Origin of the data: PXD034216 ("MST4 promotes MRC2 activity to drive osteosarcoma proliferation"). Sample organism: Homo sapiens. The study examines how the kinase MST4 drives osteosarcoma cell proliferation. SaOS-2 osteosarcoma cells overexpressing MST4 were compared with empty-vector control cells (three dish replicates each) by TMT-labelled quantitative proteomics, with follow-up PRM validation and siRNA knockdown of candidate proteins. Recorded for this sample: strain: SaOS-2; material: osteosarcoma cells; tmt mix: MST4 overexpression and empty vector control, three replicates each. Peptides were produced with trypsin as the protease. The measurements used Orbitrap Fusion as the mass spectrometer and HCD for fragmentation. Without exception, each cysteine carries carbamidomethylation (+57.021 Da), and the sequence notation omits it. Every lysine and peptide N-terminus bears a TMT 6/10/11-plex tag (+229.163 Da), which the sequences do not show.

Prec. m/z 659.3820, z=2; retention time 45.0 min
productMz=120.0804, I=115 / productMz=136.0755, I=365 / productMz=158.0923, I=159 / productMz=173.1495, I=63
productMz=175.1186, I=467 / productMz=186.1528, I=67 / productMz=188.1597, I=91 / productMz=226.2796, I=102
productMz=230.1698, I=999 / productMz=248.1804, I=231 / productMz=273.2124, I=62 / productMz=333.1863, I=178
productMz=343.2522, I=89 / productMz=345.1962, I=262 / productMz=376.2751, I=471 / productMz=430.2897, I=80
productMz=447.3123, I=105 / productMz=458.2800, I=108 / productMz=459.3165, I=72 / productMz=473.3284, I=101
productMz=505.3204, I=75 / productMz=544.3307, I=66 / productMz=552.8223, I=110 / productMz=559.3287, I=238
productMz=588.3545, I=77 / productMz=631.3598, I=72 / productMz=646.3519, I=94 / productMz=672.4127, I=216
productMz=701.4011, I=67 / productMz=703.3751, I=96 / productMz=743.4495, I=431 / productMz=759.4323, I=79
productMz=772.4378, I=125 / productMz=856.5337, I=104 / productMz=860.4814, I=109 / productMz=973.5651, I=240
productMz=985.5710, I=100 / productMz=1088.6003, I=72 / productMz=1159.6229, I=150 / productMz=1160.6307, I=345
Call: DLTIAIESAR
Assignment confidence: 99%
Molecular formula: C54[13C]4H101N14[15N]O19 | Monoisotopic mass: 1316.7503 Da | Precursor error: -0.6 ppm | Cleavages seen: 8 of 9 | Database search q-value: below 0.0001 | Source protein: H(+)/Cl(-) exchange transporter 3 (CLCN3, P51790) | Location: 711-720 | Species: Homo sapiens | Precursor neutral mass: 1316.749 Da | Order not shown by the fragments: S8-A9
Fragment assignments: 230.17 -> whole tag; 175.12 -> y1; 743.45 -> b5; 345.20 -> b1; 973.57 -> y9; 559.33 -> b3; 672.41 -> b4; 333.19 -> y3; 158.09 -> y1-NH3; 860.48 -> y8; 458.28 -> b2; 856.53 -> b6; 985.57 -> b7; 646.35 -> y6; 430.29 -> a2; 759.43 -> y7